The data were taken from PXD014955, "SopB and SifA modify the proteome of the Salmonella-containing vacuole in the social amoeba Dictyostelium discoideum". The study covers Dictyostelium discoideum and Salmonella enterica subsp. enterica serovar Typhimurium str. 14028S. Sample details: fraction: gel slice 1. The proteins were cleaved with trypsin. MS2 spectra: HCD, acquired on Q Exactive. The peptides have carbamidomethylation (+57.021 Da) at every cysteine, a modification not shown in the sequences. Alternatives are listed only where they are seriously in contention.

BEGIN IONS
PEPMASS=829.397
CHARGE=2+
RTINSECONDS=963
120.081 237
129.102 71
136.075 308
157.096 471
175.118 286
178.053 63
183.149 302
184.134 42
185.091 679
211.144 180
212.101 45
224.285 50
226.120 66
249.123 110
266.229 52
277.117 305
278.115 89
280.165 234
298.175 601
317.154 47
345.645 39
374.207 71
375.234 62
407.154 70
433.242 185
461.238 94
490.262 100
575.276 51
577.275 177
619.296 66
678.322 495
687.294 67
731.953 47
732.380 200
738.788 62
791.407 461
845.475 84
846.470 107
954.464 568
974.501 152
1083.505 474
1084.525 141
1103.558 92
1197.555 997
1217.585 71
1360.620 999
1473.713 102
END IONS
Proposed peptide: SPIYNEYITCIER
How sure: confident
PTMs: only the fixed ones
Elemental formula: C73H112N18O24S
Monoisotopic mass: 1656.7818 Da
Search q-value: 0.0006
From protein: DNA-dependent protein kinase catalytic subunit (dnapkcs, Q54UC0)
Location: 1903-1915
Precursor neutral mass: 1656.779 Da
Order not shown by the fragments: S1-P2, C10-E12
Assignments:
- y1, 175.118
- y4, 577.275
- y5, 678.322
- y6, 791.407
- y7, 954.464
- y8, 1083.505
- y9, 1197.555
- y10, 1360.620
- y11, 1473.713
- b2, 185.091
- b3, 298.175
- b4, 461.238
- b5, 575.276
- b3-H2O, 280.165
- b6-NH3, 687.294
- a2, 157.096
- a4, 433.242
- int(PI-CO), 183.149
- int(PI), 211.144
- int(YN), 278.115
- int(PIY), 374.207
- int(YNE), 407.154
- Imm-Y, 136.075